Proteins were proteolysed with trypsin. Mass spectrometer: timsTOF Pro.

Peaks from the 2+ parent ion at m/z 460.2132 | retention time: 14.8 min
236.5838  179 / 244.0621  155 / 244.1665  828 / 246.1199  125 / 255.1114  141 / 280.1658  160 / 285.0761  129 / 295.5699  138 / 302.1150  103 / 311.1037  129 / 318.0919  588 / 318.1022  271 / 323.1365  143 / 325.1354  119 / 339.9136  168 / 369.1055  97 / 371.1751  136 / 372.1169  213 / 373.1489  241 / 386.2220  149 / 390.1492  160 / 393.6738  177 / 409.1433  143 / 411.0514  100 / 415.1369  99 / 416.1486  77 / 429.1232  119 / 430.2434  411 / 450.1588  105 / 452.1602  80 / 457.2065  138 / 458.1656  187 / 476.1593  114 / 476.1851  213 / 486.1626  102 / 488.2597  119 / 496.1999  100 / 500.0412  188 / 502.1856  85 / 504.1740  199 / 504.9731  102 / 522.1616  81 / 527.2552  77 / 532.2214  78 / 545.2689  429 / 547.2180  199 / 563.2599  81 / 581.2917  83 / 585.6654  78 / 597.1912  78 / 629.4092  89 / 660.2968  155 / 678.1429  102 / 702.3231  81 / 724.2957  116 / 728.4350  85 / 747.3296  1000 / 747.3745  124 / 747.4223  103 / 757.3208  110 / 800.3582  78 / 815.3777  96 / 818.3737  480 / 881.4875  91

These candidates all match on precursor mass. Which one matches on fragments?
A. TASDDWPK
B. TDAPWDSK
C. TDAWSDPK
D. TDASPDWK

A - TASDDWPK.

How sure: high
Annotated peaks:
747.3296 y_6
244.1665 y_2
318.0919 int(SDD)
818.3737 y_7
545.2689 y_4
430.2434 y_3
504.1740 int(SDDW)
660.2968 y_5
800.3582 y_7-H2O
527.2552 y_4-H2O